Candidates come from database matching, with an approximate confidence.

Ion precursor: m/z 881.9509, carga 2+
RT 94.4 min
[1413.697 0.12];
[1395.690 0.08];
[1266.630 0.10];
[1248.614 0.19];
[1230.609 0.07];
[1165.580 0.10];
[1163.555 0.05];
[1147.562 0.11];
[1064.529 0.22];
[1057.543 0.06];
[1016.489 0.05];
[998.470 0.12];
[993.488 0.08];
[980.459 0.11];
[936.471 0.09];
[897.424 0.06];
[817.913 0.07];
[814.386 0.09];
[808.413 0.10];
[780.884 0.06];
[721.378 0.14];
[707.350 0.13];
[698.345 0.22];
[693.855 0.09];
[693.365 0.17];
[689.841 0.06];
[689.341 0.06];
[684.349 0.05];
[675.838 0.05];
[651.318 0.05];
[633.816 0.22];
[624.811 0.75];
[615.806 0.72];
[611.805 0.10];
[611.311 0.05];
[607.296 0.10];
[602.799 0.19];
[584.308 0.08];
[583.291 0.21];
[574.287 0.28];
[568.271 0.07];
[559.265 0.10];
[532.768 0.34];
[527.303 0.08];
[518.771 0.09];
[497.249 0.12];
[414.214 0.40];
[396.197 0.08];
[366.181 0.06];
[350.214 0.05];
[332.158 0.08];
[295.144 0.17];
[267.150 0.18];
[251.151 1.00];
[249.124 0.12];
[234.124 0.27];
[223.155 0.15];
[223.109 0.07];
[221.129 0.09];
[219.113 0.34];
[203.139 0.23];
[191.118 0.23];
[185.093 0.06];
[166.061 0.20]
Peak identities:
- internal-FA-CO, 191.118
- y2, 203.139
- internal-FA, 219.113
- internal-TF-CO, 221.129
- a2, 223.155
- internal-TF, 249.124
- b2, 251.151
- internal-FF-CO, 267.150
- internal-FF, 295.144
- internal-FFA, 366.181
- b3, 414.214
- b9++, 497.249
- b4, 527.303
- b10++, 532.768
- b11-H2O++, 574.287
- b11++, 583.291
- b12-H2O++, 624.811
- b12++, 633.816
- b13-H2O++, 698.345
- b13++, 707.350
- b6, 721.378
- b14++, 780.884
- b7, 808.413
- b8, 936.471
- b9, 993.488
- b10, 1064.529
- b11-H2O, 1147.562
- b11, 1165.580
- b12-H2O, 1248.614
- b12, 1266.630
- b13-H2O, 1395.690
- b13, 1413.697
Rank 1: LHYIGHSQGATTFFAL, probability 99%
PTMs: none | Formula: C83H119N21O22 | Monoisotopic mass: 1761.8839 Da | Intensity explained: 66% | Species: Bombyx mori | Observed mass: 1761.887 Da

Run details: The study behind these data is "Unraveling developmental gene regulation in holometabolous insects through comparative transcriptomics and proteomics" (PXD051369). The material is from Bombyx mori. Conditions of this sample: material: whole animal; time: egg, freshly laid (white); stage: egg. enzyme=trypsin. Spectra were acquired by HCD fragmentation; the instrument was Orbitrap Exploris 480.